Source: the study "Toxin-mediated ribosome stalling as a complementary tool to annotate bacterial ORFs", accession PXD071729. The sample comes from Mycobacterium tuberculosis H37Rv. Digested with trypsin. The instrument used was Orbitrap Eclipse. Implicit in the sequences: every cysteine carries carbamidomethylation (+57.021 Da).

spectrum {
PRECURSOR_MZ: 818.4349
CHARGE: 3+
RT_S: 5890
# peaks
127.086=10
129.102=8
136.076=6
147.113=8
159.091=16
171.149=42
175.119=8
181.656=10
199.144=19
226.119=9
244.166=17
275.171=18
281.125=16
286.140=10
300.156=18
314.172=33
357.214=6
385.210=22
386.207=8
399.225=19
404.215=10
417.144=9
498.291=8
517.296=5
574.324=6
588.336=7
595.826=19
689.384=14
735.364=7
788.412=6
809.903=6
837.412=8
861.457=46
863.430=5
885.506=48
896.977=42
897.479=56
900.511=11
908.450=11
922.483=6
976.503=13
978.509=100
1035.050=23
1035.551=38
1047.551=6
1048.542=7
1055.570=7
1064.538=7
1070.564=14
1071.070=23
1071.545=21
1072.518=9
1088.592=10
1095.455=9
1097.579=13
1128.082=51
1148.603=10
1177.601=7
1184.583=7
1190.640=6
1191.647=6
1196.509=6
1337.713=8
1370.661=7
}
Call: VVDALYAPLREEPDPVTALEGAK
Probability correct: 99%
Modifications: none; Monoisotopic mass: 2452.2850 Da; Intensity explained: 69%; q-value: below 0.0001; Protein match: Conserved protein (Rv3091, I6YB49); Protein positions: 118-140; Organism: Mycobacterium tuberculosis; Observed mass: 2452.283 Da; Stretches of unproven order: P8-E12, P13-D14, P15-V16, G21-A22
Ion assignments:
978.509: y18++
897.479: y17++ isotope
1128.082: y21++
885.506: y9
861.457: y16++
171.149: a2
896.977: y17++
1035.551: y19++ isotope
314.172: b3
1071.070: y20++ isotope
1035.050: y19++
385.210: b4
399.225: internal-VDAL
199.144: b2
300.156: internal-DAL
275.171: y3
1070.564: y20++
689.384: y7
1097.579: y11
286.140: internal-VDA
404.215: y4
147.113: y1
498.291: b5
129.102: y1-H2O
386.207: y4-H2O
588.336: y6
136.076: imm(Y)
357.214: a4
517.296: y5